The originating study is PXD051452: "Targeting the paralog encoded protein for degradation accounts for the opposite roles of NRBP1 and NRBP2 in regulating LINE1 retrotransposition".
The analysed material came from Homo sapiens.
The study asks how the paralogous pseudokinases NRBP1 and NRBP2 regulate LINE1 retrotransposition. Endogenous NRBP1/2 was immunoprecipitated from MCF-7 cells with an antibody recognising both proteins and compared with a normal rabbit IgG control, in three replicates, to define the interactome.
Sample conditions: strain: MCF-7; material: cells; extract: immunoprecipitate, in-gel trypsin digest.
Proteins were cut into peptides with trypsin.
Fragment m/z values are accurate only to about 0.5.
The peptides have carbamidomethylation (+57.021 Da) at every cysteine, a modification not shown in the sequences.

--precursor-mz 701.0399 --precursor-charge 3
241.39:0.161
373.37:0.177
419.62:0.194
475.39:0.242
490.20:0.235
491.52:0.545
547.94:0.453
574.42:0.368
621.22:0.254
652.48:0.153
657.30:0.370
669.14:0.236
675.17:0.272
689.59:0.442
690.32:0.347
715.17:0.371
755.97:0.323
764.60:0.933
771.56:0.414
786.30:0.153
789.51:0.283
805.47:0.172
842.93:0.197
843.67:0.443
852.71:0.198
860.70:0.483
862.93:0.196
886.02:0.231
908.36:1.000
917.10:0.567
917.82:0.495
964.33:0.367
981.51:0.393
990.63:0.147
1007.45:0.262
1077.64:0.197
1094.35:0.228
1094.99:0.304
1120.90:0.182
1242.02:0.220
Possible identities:
- [Acetyl]-IIEDLRAQIFANTVDNAR	fairly confident, 85%
- other	doubtful, 15%
Molecular formula: C91H149N27O30
Theoretical neutral mass: 2100.0964 Da
Precursor mass error: +0.7 ppm
Intensity explained: 51%
Bonds covered: 9 of 17
Protein match: Keratin, type I cytoskeletal 18 (KRT18, P05783)
Organism: Homo sapiens
Measured neutral mass: 2100.098 Da
Stretches of unproven order: I1-I2, D4-Q8, N12-T13, D15-A17
Explained peaks:
241.39:0.161 [a2]
373.37:0.177 [n/a]
419.62:0.194 [n/a]
475.39:0.242 [y4]
490.20:0.235 [n/a]
491.52:0.545 [b8^2]
547.94:0.453 [b9^2]
574.42:0.368 [y5]
621.22:0.254 [b10^2]
652.48:0.153 [n/a]
657.30:0.370 [b11^2]
669.14:0.236 [n/a]
675.17:0.272 [n/a]
689.59:0.442 [n/a]
690.32:0.347 [n/a]
715.17:0.371 [n/a]
755.97:0.323 [n/a]
764.60:0.933 [b13^2]
771.56:0.414 [n/a]
786.30:0.153 [y14-H2O^2]
789.51:0.283 [y7]
805.47:0.172 [n/a]
842.93:0.197 [n/a]
843.67:0.443 [n/a]
852.71:0.198 [y15^2]
860.70:0.483 [y8]
862.93:0.196 [b15-H2O^2 or b15-NH3^2]
886.02:0.231 [n/a]
908.36:1.000 [n/a]
917.10:0.567 [y16^2]
917.82:0.495 [n/a]
964.33:0.367 [b17^2]
981.51:0.393 [b8]
990.63:0.147 [y9-NH3]
1007.45:0.262 [y9]
1077.64:0.197 [n/a]
1094.35:0.228 [n/a]
1094.99:0.304 [n/a]
1120.90:0.182 [y10]
1242.02:0.220 [b10]